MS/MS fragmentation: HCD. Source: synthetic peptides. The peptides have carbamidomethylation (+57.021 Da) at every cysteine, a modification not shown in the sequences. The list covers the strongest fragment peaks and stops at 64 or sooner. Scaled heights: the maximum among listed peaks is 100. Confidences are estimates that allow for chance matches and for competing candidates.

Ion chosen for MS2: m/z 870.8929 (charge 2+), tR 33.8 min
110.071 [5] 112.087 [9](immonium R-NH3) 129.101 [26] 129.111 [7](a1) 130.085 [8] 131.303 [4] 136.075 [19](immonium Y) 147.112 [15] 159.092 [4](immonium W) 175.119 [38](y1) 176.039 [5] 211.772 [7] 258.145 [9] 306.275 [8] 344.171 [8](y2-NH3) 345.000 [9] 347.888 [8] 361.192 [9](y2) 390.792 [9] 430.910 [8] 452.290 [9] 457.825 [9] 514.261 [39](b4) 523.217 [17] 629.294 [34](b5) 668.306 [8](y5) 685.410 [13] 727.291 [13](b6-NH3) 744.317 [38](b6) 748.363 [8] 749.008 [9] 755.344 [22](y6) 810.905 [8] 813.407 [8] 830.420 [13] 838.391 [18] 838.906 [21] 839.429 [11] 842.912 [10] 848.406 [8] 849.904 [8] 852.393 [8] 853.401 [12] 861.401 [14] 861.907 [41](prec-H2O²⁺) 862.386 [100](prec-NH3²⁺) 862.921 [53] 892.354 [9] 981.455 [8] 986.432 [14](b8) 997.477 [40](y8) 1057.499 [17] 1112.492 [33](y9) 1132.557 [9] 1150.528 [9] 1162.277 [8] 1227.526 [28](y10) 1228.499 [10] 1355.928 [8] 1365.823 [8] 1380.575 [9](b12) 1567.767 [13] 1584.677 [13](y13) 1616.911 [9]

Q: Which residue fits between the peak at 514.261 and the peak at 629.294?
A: Taking the difference yields 115.033, in agreement with aspartate (D), residue mass 115.027.

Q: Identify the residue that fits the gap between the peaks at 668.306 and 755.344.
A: The match is serine (S): gap 87.038, residue mass 87.032.

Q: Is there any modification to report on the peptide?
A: No, none.

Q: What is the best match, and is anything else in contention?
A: REIDDDLESGYSWR
Confidence: high
Lower-ranked matches: none

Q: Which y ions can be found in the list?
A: y1, y2, y5, y6, y8, y9, y10 and y13.

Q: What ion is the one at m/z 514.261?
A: The peak at m/z 514.261 is b4: the first 4 residues (REID), charge 1+.